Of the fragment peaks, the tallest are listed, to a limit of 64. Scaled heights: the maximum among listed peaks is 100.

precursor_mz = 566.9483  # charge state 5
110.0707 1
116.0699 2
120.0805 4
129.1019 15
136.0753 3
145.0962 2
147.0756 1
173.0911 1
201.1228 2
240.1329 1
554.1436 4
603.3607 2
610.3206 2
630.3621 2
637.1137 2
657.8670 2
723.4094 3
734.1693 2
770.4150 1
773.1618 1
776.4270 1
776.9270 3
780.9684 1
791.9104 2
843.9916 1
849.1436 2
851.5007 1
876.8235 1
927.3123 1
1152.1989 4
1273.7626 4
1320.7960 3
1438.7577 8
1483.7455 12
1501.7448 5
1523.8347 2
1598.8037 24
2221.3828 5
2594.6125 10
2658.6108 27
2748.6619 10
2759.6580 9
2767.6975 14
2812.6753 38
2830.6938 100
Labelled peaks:
610.3206 y5
723.4094 y6
851.5007 y7
2658.6108 y22
2759.6580 y23
173.0911 b2
2221.3828 b19
129.1019 y1-H2O
2594.6125 y22-CH4SO
1320.7960 y22-H2O++
145.0962 a2
554.1436 parent-CH4SO^5
2830.6938 parent
Matches: {"ATLKDITRRLKSIKNIQKITKSM(+15.99)K": "tentative, 60%", "other": "tentative, 40%"}

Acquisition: Material from Bos taurus was analysed. Immunopeptidomics of Theileria parva-infected bovine lymphocyte cell lines with defined BoLA genotypes, to identify parasite peptides presented by BoLA-I and BoLA-DR as candidate T-cell antigens. These runs hold BoLA-DR (ILA-21) eluted peptides from individual cell lines, split into pooled odd and even HPLC fractions. Enzyme field: none; sample not digested.